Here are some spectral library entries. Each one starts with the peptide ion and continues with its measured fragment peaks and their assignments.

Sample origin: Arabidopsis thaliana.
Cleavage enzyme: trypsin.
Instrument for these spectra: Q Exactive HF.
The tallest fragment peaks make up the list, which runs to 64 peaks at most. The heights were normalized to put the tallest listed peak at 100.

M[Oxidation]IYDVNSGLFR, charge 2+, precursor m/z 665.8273
97.065	3	?
102.055	2	?
103.040	2	?
112.077	2	?
113.060	6	?
115.076	2	?
120.081	6	imm(F)
124.113	3	?
127.039	2	?
129.103	5	?
130.033	4	?
131.070	7	?
133.086	9	?
136.076	14	imm(Y)
140.071	5	?
141.102	7	?
145.050	2	?
149.081	3	?
166.087	2	?
169.134	32	?
175.119	7	y1
177.112	3	?
189.113	2	?
197.129	4	b2-64
201.124	3	?
211.145	2	?
226.120	2	?
233.133	100	a2
239.148	4	?
261.127	26	b2
279.099	3	int(YD)
285.124	2	?
287.139	6	?
315.134	2	?
322.189	4	y2
360.192	3	b3-64
369.146	3	?
373.172	2	?
422.209	4	?
424.190	9	b3
435.272	3	y3
466.198	2	?
468.213	6	?
475.220	3	b4-64
492.299	5	y4
494.231	2	?
508.208	2	?
510.224	2	?
539.220	6	b4
579.325	8	y5
597.303	6	?
629.302	3	?
633.827	4	p-64^2
676.343	4	y6-17
693.368	29	y6
775.411	2	y7-17
792.431	30	y7
907.473	37	y8
1052.510	3	y9-18
1053.500	5	y9-17
1070.534	87	y9
1080.510	3	?
1183.615	5	y10
1193.599	12	?
Confidence: firm, 99%